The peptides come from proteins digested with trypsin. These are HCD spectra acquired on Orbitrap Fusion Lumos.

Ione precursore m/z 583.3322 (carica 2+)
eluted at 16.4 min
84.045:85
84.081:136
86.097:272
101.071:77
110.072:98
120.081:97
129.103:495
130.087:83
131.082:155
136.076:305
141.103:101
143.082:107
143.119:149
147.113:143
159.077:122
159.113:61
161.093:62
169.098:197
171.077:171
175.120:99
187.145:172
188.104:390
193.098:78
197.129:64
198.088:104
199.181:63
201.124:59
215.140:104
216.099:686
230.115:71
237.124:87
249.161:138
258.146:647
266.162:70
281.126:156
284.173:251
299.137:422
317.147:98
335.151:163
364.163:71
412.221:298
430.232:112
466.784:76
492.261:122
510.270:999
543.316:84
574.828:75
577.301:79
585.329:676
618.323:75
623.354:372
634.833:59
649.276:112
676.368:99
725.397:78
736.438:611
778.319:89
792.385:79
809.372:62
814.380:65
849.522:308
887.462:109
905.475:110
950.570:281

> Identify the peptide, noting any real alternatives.
NTTIIIPEHK 99%

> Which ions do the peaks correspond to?
84.045 = imm. E-H2O | 84.081 = imm. K-NH3 | 86.097 = imm. L/I | 110.072 = imm. H | 129.103 = y(1)-H2O | 130.087 = y(1)-NH3 | 147.113 = y(1) | 187.145 = TI-CO internal | 188.104 = a(2) | 197.129 = TI-H2O internal | 198.088 = b(2)-H2O | 215.140 = TI internal | 216.099 = b(2) | 266.162 = y(2)-H2O | 284.173 = y(2) | 299.137 = b(3)-H2O | 317.147 = b(3) | 364.163 = PEH internal | 412.221 = b(4)-H2O | 430.232 = b(4) | 466.784 = y(8)-H2O 2+ | 492.261 = y(4)-H2O | 510.270 = y(4) | 543.316 = b(5) | 623.354 = y(5) | 736.438 = y(6) | 849.522 = y(7) | 950.570 = y(8)